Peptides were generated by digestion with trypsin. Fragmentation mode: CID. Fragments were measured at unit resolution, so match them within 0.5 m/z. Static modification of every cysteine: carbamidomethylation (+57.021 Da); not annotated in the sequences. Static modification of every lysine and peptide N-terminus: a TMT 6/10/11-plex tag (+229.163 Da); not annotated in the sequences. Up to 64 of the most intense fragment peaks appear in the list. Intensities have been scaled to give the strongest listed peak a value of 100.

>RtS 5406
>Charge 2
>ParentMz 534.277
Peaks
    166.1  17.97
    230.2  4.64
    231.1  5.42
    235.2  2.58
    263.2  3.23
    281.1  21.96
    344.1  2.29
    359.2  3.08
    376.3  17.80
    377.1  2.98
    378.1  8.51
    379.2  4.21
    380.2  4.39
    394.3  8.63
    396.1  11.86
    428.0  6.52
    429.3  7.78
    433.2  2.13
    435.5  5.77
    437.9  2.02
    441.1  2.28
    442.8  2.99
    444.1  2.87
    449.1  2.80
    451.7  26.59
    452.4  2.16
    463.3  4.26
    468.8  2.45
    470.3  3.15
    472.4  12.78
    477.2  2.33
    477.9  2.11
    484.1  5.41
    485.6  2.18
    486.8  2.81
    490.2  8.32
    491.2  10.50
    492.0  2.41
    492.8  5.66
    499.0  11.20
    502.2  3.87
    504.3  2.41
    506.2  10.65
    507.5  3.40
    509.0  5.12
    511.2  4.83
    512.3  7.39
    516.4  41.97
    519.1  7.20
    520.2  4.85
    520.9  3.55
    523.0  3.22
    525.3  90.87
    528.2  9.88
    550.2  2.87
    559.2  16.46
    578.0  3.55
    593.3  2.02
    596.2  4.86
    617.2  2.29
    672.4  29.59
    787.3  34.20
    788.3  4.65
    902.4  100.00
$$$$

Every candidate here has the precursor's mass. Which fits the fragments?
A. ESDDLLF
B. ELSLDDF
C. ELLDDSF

B

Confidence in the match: 0.99
Matched peaks: 902.4 [b6], 525.3 [precursor-H2O++], 787.3 [b5], 672.4 [b4], 281.1 [y2], 166.1 [y1], 559.2 [b3], 472.4 [b2], 396.1 [y3], 491.2 [y4-H2O], 378.1 [y3-H2O], 596.2 [y5], 788.3 [b5 isotope], 359.2 [b1]